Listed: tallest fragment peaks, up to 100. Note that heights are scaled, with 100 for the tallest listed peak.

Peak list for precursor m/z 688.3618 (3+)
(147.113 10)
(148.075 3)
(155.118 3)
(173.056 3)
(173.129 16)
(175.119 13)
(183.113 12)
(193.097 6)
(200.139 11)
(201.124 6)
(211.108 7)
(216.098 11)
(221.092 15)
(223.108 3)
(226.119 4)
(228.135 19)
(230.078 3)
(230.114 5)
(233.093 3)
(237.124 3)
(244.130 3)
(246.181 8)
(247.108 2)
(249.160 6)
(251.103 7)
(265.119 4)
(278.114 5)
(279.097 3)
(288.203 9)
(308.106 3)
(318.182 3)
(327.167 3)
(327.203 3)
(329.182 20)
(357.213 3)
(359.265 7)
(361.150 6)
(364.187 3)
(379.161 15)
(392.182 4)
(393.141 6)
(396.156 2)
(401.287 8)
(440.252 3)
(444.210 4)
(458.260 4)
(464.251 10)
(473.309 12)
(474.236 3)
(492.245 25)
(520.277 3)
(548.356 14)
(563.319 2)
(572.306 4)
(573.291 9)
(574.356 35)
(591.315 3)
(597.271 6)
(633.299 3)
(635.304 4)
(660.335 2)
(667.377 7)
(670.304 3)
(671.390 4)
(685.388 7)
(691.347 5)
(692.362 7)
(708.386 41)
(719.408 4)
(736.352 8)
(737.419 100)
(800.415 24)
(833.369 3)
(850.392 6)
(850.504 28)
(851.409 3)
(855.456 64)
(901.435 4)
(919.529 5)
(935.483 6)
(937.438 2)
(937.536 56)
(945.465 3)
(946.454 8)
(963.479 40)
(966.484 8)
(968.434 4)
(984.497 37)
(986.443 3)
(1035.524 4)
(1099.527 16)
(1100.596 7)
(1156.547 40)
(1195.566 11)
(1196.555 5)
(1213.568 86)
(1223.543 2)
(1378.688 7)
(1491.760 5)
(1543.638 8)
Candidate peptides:
1. LNTDKLDYYSIYTNLVK, probability 99%
Modified residues: none | Elemental formula: C95H147N21O30 | Monoisotopic mass: 2062.0623 Da | Precursor error: +0.6 ppm | Matched intensity: 62% | Cleavages seen: 15 of 16 | Observed mass: 2062.064 Da | Order not fixed by the main ion series: L1-N2
Fragment matches:
ion	m/z
y1	147.11
SI-CO internal	173.13
SI-H2O internal	183.11
a2	200.14
SI internal	201.12
b2-NH3	211.11
NT internal	216.10
YS-CO internal	223.11
b2	228.14
YS-H2O internal	233.09
YT-CO internal	237.12
DK internal	244.13
y2	246.18
YT-H2O internal	247.11
YS internal	251.10
YT internal	265.12
DY internal	279.10
NLV internal	327.20
b3	329.18
DKL internal	357.21
y3	359.27
YTN-H2O internal	361.15
YSI internal	364.19
YTN internal	379.16
LDY internal	392.18
b4	444.21
TDKL internal	458.26
y4	473.31
IYTN internal	492.25
KLDY internal	520.28
b5	572.31
y5	574.36
b6-H2O	667.38
b6	685.39
y6-H2O	719.41
b12-H2O²⁺	736.35
y6	737.42
b7	800.42
y7	850.50
y8-H2O	919.53
a8	935.48
y8	937.54
b8-H2O	945.47
b8-NH3	946.45
b8	963.48
y16-H2O²⁺	966.48
y9	1100.60
b10-H2O	1195.57
b10-NH3	1196.56
b10	1213.57
y11	1378.69
y12	1491.76
Looks chimeric with: YGGDEFC[Carbamidomethyl]FIIR (2+, m/z 688.82): y1 175.12, b2 221.09, b3 278.11, y2 288.20, b4 393.14, y3 401.29, y4 548.36, y5 708.39, y6 855.46, y7 984.50, y8 1099.53, y9 1156.55

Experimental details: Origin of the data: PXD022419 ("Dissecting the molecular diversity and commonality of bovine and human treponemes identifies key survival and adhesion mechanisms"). Recorded for this sample: organism: Treponema phagedenis; material: cell pellet. Protein cleavage by trypsin. Instrument | Q Exactive.